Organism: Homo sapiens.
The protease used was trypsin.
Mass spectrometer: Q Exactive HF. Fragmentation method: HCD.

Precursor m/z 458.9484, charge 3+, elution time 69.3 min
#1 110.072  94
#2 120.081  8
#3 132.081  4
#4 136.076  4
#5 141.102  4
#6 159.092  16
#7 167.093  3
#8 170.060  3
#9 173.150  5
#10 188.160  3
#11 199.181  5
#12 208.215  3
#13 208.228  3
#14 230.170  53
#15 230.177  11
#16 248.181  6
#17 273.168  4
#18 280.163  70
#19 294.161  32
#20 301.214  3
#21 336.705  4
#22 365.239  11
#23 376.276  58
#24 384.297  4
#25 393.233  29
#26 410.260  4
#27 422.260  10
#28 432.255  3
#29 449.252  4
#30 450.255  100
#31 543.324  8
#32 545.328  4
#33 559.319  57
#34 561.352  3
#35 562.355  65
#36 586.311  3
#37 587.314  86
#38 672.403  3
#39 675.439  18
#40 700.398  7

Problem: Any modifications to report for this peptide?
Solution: Yes. What should be reported: a TMT 6/10/11-plex tag on the N-terminus and a TMT 6/10/11-plex tag on K7.

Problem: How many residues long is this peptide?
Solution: Its length is 7 residues.

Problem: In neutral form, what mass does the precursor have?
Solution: With 1.00728 as the proton mass, (m/z − 1.00728) × 3 = 1373.823 Da.

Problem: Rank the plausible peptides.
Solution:
1. [TMT6plex]-YGHLLWK[TMT6plex] | 99%

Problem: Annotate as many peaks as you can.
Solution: 450.255 (b2); 110.072 (immonium H); 587.314 (b3); 562.355 (y2); 376.276 (y1); 559.319 (a3); 230.170 (tag ion); 294.161 (b3 2+); 393.233 (b1); 675.439 (y3); 159.092 (immonium W); 365.239 (a1); 422.260 (a2); 700.398 (b4); 545.328 (y2-NH3); 136.076 (immonium Y); 273.168 (y2-NH3 2+); 672.403 (a4)

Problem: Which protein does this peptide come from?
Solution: Translation initiation factor IF-2, mitochondrial (MTIF2, P46199), residues 481 to 487.

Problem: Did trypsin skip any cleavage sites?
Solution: Zero.

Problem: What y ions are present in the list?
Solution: y1, y2 and y3.

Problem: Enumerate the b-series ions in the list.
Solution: b1, b2, b3 and b4.